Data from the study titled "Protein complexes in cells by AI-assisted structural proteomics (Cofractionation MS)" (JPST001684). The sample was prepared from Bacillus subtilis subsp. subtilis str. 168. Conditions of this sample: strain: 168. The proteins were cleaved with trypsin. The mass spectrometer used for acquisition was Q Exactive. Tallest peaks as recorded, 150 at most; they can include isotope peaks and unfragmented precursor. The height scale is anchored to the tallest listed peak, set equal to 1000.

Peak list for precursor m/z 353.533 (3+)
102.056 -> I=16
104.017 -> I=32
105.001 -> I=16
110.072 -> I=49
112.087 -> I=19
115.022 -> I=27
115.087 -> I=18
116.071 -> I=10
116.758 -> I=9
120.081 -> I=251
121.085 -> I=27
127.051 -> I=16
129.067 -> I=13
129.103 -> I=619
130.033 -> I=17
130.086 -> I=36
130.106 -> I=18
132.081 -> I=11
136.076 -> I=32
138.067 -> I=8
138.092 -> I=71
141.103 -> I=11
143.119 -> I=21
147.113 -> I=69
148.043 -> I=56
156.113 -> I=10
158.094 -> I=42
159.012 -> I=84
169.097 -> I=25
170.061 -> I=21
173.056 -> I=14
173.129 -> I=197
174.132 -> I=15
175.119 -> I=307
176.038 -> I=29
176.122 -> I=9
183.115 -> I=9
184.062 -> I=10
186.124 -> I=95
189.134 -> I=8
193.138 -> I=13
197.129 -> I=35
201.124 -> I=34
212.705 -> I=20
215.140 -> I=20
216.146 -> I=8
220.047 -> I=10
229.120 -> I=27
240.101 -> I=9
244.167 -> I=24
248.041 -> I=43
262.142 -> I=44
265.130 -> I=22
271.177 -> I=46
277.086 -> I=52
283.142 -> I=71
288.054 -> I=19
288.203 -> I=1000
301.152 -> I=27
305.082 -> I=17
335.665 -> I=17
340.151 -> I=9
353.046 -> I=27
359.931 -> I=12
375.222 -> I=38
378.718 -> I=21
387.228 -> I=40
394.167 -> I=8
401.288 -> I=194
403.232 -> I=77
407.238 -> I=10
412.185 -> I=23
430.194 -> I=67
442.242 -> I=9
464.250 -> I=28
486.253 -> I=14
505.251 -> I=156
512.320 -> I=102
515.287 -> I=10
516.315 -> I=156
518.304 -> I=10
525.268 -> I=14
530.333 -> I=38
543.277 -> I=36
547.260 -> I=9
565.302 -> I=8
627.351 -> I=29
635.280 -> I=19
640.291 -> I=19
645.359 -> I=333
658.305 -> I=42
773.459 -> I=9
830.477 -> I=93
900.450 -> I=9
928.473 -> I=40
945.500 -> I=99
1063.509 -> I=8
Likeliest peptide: LN[Deamidated]GKEIDLR
Probability correct: 99%
Lower-ranked matches: none close
Elemental formula: C45H79N13O16
Calculated mass: 1057.5768 Da
Backbone bonds with an ion: 8 of 8
Protein match: Threonine--tRNA ligase 1 (thrS, P18255)
Residues: 43-51
Marked peaks:
mz,ion
102.056,immonium E
112.087,immonium R-NH3
158.094,y1-NH3
173.056,internal N[Deamidated]G
175.119,y1
176.122,y1 isotope
186.124,internal GK
201.124,a2
229.120,b2
271.177,y2-NH3
288.203,y2
301.152,internal N[Deamidated]GK
378.718,y6-NH3 2+
387.228,y6 2+
403.232,y3
430.194,internal N[Deamidated]GKE
464.250,y8-H2O 2+
486.253,internal KEID
515.287,a5
516.315,y4
525.268,b5-H2O
543.277,b5
627.351,y5-H2O
645.359,y5
773.459,y6
830.477,y7
928.473,y8-NH3
945.500,y8